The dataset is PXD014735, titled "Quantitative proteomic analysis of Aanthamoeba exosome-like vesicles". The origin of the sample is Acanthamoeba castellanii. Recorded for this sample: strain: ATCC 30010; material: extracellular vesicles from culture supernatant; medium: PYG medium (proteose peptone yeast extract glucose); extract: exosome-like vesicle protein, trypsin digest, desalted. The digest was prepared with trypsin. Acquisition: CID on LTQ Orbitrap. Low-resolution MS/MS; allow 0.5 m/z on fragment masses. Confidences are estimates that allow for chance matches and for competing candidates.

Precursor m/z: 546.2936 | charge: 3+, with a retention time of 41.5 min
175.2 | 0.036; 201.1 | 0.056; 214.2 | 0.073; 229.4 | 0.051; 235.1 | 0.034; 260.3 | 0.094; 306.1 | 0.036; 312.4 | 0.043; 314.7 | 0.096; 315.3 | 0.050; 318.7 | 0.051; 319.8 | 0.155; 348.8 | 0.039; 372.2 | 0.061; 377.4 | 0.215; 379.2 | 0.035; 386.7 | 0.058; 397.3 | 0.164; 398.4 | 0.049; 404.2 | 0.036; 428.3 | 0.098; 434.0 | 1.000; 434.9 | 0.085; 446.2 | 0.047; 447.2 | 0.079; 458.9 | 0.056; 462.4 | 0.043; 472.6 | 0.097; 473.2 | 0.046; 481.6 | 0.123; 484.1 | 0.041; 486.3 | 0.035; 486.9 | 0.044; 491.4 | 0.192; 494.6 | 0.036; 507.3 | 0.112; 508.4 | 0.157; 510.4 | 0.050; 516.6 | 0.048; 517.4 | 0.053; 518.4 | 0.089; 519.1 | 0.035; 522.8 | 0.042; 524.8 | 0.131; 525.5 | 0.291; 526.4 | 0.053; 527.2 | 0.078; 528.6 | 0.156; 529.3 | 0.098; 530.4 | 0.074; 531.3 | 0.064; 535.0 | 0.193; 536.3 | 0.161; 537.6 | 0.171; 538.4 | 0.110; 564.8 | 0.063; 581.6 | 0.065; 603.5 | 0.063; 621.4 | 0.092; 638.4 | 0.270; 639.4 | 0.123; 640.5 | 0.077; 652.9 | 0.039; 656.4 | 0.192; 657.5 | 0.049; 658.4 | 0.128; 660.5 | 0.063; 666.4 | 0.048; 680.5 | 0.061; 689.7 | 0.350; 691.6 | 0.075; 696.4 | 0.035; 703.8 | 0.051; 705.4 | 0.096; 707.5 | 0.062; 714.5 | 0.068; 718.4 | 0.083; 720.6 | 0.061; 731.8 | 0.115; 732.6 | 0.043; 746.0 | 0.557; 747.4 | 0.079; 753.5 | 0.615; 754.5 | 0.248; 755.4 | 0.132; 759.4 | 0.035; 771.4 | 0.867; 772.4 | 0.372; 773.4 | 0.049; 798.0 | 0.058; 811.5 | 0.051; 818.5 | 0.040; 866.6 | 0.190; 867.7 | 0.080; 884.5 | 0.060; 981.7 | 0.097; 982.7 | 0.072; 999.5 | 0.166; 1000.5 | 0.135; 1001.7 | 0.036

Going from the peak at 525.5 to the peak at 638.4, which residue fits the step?
Observed difference: 112.9. Matching residue: leucine or isoleucine (L/I). Residue mass: 113.1.

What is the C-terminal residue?
The residue is lysine (K).

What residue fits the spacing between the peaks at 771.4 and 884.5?
For a gap of 113.1, the match is leucine or isoleucine (L/I), with residue mass 113.1.

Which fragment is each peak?
y2 +LK at 260.3; y3 +H at 397.3; y4 +Q at 525.5; y5 +I at 638.4; y6 +D at 753.5; y7 +I at 866.6; y7++ at 434.0; y8 +D at 981.7; b2 +GR at 214.2; b4 +DV at 428.3; b6 +DI at 656.4; b7 +D at 771.4; b8 +I at 884.5; b9 +D at 999.5; b12++ +IQH at 689.7; b13++ +L at 746.0; y4-NH3 at 508.4; y5++ or b6-H2O++ at 319.8; y6++ or b7-H2O++ at 377.4; y8++ or b9-H2O++ at 491.4; y3 isotope at 398.4; y4 isotope at 526.4; y5 isotope at 639.4; b6 isotope at 657.5; y6 isotope at 754.5; b7 isotope at 772.4; y7 isotope at 867.7; y8 isotope at 982.7; b9 isotope at 1000.5

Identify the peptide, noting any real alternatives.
{"GRDVDIDIDIQHLK": 0.99}

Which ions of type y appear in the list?
y2, y3, y4, y5, y6, y7 and y8.

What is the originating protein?
Uncharacterized protein (ACA1_393020, L8H2Q6), residues 64 to 77.